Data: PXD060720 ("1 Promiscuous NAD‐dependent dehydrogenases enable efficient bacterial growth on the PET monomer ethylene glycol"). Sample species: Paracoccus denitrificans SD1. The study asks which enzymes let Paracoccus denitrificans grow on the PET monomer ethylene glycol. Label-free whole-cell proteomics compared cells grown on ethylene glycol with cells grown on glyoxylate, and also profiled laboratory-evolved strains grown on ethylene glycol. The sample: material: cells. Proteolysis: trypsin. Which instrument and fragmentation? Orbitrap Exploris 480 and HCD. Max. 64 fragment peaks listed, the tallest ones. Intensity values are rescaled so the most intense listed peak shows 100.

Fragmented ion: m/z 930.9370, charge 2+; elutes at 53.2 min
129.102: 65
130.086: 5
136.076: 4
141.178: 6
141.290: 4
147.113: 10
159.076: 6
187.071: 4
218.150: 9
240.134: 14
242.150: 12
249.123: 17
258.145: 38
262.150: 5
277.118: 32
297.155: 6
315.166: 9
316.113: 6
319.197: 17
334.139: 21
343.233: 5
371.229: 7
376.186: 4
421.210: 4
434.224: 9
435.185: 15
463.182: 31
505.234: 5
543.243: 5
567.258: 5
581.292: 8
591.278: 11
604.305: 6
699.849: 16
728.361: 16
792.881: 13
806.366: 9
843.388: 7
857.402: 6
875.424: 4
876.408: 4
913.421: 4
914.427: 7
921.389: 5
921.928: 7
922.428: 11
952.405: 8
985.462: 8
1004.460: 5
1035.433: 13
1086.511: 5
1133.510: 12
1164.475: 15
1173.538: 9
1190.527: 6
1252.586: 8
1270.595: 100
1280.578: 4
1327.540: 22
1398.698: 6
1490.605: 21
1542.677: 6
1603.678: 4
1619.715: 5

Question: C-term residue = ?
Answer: Lysine (K).

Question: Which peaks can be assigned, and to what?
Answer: 129.10 (y1-H2O) | 130.09 (y1-NH3) | 147.11 (y1) | 159.08 (int. EG-CO) | 187.07 (int. EG) | 218.15 (y2) | 240.13 (int. EK-H2O) | 249.12 (a2) | 258.15 (int. EK) | 277.12 (b2) | 297.16 (int. GEK-H2O) | 315.17 (int. GEK) | 316.11 (int. EGE) | 319.20 (y3) | 334.14 (b3) | 434.22 (y4) | 435.19 (a4) | 463.18 (b4) | 543.24 (int. PSTAAD) | 567.26 (b11++) | 581.29 (y5) | 591.28 (b5) | 699.85 (y13++) | 728.36 (y6) | 792.88 (y15++) | 843.39 (y7) | 857.40 (y16++) | 876.41 (b8) | 914.43 (y8) | 921.93 (p-H2O++) | 922.43 (p-NH3++) | 985.46 (y9) | 1086.51 (y10) | 1133.51 (b11) | 1173.54 (y11) | 1252.59 (y12-H2O) | 1270.60 (y12) | 1280.58 (b12) | 1398.70 (y13) | 1542.68 (b14)

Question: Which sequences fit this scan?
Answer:
* FEGEKPSTAADFFDTAK [confident]

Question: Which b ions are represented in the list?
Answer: b2, b3, b4, b5, b8, b11, b12 and b14.